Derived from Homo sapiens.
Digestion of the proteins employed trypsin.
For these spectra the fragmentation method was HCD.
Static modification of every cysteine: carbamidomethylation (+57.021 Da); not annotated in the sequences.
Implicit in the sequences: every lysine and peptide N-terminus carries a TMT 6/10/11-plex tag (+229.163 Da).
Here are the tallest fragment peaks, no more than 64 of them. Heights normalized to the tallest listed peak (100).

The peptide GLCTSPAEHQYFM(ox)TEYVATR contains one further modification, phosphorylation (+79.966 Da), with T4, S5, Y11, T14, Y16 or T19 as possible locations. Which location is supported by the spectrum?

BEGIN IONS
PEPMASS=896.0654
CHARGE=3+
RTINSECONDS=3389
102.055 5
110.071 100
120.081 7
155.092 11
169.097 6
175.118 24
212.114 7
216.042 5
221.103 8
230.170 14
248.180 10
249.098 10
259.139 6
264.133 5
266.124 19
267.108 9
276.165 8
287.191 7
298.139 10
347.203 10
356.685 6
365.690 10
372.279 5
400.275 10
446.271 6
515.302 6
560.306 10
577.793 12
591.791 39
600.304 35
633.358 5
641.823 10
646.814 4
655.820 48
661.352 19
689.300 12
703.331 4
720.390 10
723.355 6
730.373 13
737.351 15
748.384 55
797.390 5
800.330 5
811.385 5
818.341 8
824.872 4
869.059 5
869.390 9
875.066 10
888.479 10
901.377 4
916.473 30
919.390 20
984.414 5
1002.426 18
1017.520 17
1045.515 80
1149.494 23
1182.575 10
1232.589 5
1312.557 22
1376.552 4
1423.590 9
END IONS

y5 at 689.300 and y6 at 818.341 can be matched with the modification on Y16, but not with it on T14. The modification must be on Y16, not on T19, to fit y2 at 276.165, y3 at 347.203 and y4 at 446.271. The assignment to Y16 agrees with y5 at 689.300, b11(2+) at 737.351 and y7 at 919.390, while the assignment to Y11 does not. Position of the modification: Y16. Written out: GLCTSPAEHQYFM(ox)TEY(ph)VATR.

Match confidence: 99%
Peak identities: 175.118 -> y1 | 276.165 -> y2 | 347.203 -> y3 | 446.271 -> y4 | 689.300 -> y5 | 818.341 -> y6 | 919.390 -> y7 | 1376.552 -> y10 | 287.191 -> b1 | 400.275 -> b2 | 560.306 -> b3 | 661.352 -> b4 | 748.384 -> b5 | 916.473 -> b7 | 1045.515 -> b8 | 1182.575 -> b9 | 591.791 -> b9(2+) | 655.820 -> b10(2+) | 737.351 -> b11(2+) | 259.139 -> y2-NH3 | 800.330 -> y6-H2O | 901.377 -> y7-H2O | 1002.426 -> y8-CH4SO | 1149.494 -> y9-CH4SO | 1312.557 -> y10-CH4SO | 730.373 -> b5-H2O | 646.814 -> b10-H2O(2+) | 372.279 -> a2 | 633.358 -> a4 | 720.390 -> a5 | 888.479 -> a7 | 1017.520 -> a8 | 169.097 -> internal PA | 249.098 -> internal EH-H2O | 266.124 -> internal HQ | 267.108 -> internal EH | 298.139 -> internal PAE | 102.055 -> E immonium | 110.071 -> H immonium | 120.081 -> F immonium | 216.042 -> Y(ph) immonium | 230.170 -> cleaved tag